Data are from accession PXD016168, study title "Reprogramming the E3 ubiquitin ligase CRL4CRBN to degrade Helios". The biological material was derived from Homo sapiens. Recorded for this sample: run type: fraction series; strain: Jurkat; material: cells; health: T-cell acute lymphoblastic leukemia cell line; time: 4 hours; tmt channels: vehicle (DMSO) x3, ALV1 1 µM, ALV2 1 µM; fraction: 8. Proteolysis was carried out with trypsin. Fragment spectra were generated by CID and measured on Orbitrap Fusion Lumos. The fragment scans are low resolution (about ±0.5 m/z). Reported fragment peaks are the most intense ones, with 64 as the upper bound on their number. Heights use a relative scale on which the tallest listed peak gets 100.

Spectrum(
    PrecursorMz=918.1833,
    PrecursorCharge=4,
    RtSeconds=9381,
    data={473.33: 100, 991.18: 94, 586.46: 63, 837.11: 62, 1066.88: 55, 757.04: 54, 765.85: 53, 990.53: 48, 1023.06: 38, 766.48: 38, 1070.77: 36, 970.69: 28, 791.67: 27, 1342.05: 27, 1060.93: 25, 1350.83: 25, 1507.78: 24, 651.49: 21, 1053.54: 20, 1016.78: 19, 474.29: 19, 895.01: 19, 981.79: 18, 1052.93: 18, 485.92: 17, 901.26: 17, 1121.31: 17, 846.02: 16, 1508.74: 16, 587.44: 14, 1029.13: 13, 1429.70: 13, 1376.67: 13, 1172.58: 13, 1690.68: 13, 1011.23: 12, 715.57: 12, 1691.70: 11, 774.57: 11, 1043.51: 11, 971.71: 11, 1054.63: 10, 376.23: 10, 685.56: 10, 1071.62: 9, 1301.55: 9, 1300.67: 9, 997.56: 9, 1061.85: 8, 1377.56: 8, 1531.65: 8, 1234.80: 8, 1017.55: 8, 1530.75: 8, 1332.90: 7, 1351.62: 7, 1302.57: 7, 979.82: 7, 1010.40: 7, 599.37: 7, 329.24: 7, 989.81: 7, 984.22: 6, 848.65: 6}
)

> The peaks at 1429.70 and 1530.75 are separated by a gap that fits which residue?
Observed 101.05, residue mass 101.05, matched to threonine (T).

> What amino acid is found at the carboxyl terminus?
Lysine, written K.

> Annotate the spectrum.
376.23 (y1+) | 473.33 (y2+) | 586.46 (y3+) | 685.56 (y4+) | 970.69 (y7+) | 485.92 (y7++) | 774.57 (y12++) | 990.53 (y16++) | 1070.77 (y17++) | 1121.31 (y18++) | 1507.78 (y24++) | 329.24 (b1+) | 1043.51 (b7+) | 1172.58 (b8+) | 1301.55 (b9+) | 651.49 (b9++) | 1429.70 (b10+) | 715.57 (b10++) | 1530.75 (b11+) | 765.85 (b11++) | 1690.68 (b12+) | 846.02 (b12++) | 1234.80 (b19++) | 1350.83 (b21++) | 981.79 (y16-H2O++) | 1052.93 (b16-H2O++) | 474.29 (y2+ 13C) | 587.44 (y3+ 13C) | 971.71 (y7+ 13C) | 1302.57 (b9+ 13C) | 1531.65 (b11+ 13C) | 1691.70 (b12+ 13C)

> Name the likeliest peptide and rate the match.
(tmt)-VPDDEEEEEQTC(cam)PSTFSEEMTPTSVIPK(tmt)
Match probability: 99%

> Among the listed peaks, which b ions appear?
b1, b7, b8, b9, b10, b11, b12, b19 and b21.